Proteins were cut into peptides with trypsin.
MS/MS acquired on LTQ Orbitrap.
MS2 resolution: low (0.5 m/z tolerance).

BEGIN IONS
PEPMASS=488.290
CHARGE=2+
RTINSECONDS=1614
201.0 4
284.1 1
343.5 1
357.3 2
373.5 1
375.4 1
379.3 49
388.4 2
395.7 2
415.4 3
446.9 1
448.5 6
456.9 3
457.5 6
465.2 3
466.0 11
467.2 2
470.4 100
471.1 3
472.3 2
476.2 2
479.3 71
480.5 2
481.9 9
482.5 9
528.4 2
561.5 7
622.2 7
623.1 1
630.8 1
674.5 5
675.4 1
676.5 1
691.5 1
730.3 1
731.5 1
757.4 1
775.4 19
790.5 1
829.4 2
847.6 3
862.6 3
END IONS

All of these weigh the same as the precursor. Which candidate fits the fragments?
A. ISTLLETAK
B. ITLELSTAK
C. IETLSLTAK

Option A, ISTLLETAK.

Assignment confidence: 0.99
Assignments:
y7-H2O++: 379.3
b4+: 415.4
precursor-H2O++: 479.3
y5+: 561.5
y6+: 674.5
y6+ 13C: 675.4
y7+: 775.4
b8+: 829.4
y8+: 862.6